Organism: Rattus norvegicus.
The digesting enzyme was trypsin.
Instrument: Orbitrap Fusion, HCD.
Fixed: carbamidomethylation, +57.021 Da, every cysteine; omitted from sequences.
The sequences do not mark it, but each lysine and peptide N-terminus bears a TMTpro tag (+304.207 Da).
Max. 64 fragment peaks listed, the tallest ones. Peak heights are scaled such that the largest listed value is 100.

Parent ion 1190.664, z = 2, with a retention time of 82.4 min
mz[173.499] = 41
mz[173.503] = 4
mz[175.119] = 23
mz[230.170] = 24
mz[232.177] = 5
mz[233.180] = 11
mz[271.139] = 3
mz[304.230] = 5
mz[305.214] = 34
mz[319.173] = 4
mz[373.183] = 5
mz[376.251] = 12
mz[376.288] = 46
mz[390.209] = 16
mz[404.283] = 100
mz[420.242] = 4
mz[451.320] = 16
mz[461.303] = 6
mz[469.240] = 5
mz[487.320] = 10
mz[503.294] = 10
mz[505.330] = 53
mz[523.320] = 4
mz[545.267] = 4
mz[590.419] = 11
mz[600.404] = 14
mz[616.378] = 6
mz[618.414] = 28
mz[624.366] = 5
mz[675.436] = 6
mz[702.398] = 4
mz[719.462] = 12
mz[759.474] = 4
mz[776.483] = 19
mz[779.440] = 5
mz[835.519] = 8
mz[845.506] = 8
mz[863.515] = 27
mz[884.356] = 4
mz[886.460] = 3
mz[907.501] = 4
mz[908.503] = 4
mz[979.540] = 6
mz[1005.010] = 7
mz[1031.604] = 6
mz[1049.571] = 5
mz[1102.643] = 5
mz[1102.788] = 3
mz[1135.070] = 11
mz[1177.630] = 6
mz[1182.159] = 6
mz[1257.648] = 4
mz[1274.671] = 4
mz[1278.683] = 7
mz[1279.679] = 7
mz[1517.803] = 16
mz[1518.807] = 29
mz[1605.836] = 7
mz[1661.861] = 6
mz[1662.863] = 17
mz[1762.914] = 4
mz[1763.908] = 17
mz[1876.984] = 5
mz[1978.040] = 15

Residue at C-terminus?
R = arginine.

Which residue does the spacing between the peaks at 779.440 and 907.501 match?
The spacing comes out at 128.061. That corresponds to glutamine (Q), residue mass 128.059.

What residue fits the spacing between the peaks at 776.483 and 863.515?
The distance between the peaks is 87.032, which fits the residue mass of serine (S), 87.032.

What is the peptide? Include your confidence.
VTITGSPAATQAAQYLISQR
Posterior probability: 99%

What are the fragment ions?
175.12 -> y1, 271.14 -> QAA internal, 305.21 -> tag ion, 373.18 -> y3-NH3, 376.29 -> a1, 390.21 -> y3, 404.28 -> b1, 469.24 -> PAATQ internal, 487.32 -> b2-H2O, 503.29 -> y4, 505.33 -> b2, 590.42 -> a3, 600.40 -> b3-H2O, 616.38 -> y5, 618.41 -> b3, 719.46 -> b4, 776.48 -> b5, 779.44 -> y6, 835.52 -> a6, 845.51 -> b6-H2O, 863.52 -> b6, 907.50 -> y7, 908.50 -> y7 isotope, 1031.60 -> b8, 1049.57 -> y9, 1102.64 -> b9, 1177.63 -> y10, 1278.68 -> y11, 1279.68 -> y11 isotope, 1517.80 -> y14, 1518.81 -> y14 isotope, 1661.86 -> y16, 1762.91 -> y17

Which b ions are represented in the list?
b1, b2, b3, b4, b5, b6, b8 and b9.

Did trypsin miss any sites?
No.